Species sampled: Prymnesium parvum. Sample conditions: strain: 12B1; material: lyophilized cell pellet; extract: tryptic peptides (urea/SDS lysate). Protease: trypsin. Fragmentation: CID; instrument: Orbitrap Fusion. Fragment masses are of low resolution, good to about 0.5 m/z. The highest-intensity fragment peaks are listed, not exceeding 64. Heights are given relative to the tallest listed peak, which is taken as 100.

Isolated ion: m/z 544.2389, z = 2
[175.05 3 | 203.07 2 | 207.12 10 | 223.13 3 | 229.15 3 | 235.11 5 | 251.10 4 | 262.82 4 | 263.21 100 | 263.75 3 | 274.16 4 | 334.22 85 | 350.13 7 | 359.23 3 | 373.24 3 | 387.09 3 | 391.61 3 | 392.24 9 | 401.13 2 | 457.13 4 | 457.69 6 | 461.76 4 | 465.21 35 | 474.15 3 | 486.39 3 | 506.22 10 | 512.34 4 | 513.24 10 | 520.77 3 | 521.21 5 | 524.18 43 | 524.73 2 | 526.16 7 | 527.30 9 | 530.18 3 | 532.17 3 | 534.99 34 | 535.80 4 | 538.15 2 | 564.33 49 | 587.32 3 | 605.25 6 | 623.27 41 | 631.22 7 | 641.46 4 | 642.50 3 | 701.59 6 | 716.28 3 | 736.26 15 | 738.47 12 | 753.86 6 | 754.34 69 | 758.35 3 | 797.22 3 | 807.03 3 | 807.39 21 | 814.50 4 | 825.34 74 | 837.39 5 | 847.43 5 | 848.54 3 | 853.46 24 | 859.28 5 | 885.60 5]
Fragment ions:
ion	m/z
y2+ +PF	263.21
y3+ +A	334.22
y4+ +M	465.21
y5+ +V	564.33
y8+ +SGE	837.39
b2+ +SY	251.10
b5+ +SGE	524.18
b6+ +V	623.27
b7+ +M	754.34
b8+ +A	825.34
b5-H2O+	506.22
b6-H2O+	605.25
b7-H2O+	736.26
b8-H2O+	807.39
a2+	223.13
parent-H2O++	534.99
Peptide call: SYSGEVMAPF
Assignment confidence: 99%
Chemical formula: C49H70N10O16S
Mass error: -5.5 ppm
Share of listed intensity explained: 71%
Bonds covered: 5 of 9
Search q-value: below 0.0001
Source protein: Uncharacterized protein (AB1Y20_023070, A0AB34JC28)
Residues: 248-257
Species: Prymnesium parvum
Neutral mass: 1086.463 Da